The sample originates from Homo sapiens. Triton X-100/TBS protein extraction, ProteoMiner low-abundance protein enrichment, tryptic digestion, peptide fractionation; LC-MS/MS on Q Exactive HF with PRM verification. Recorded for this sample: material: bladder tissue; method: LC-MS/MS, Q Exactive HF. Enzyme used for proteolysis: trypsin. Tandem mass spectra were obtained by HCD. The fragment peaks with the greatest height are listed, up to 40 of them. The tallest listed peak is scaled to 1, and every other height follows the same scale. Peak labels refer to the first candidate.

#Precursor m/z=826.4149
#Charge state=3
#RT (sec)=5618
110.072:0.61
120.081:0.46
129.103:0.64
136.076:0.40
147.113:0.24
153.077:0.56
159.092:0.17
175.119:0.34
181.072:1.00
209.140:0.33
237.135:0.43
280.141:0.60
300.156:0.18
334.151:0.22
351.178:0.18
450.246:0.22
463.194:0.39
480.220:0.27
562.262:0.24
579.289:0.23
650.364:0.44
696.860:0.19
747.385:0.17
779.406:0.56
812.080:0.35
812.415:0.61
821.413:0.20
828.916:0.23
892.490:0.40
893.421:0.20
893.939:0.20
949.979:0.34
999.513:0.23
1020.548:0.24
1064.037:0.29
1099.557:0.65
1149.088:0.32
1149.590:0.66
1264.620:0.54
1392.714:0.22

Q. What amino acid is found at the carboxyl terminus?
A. That is arginine (R).

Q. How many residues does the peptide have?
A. 20 residues long.

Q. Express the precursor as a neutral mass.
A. That works out to 2476.223 Da: (m/z − 1.00728) × 3.

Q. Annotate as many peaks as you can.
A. 175.119 = y1 +R; 450.246 = y3 +FQ; 650.364 = y5 +SL; 779.406 = y6 +E; 892.490 = y7 +L; 1020.548 = y8 +Q; 1149.590 = y9 +E; 1264.620 = y10 +D; 1392.714 = y11 +K; 696.860 = y11^2+; 747.385 = y12^2+ +T; 828.916 = y13^2+ +Y; 949.979 = y15^2+ +LE; 999.513 = y16^2+ +V; 1064.037 = y17^2+ +E; 1099.557 = y18^2+ +A; 1149.088 = y19^2+ +V; 181.072 = b1 +(+43.01)-H; 280.141 = b2 +V; 351.178 = b3 +A; 480.220 = b4 +E; 579.289 = b5 +V; 821.413 = b7 +LE; 153.077 = a1; 300.156 = int(VAE); 110.072 = immonium H; 120.081 = immonium F; 136.076 = immonium Y

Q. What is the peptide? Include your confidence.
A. (+43.01)-HVAEVLEYTKDEQLESLFQR (99%)

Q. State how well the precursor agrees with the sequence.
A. The expected m/z is 826.4151, making the error -0.2 ppm.

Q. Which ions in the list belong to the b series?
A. b1, b2, b3, b4, b5 and b7.

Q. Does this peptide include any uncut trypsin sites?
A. Yes, 1; the enzyme did not cut after K10.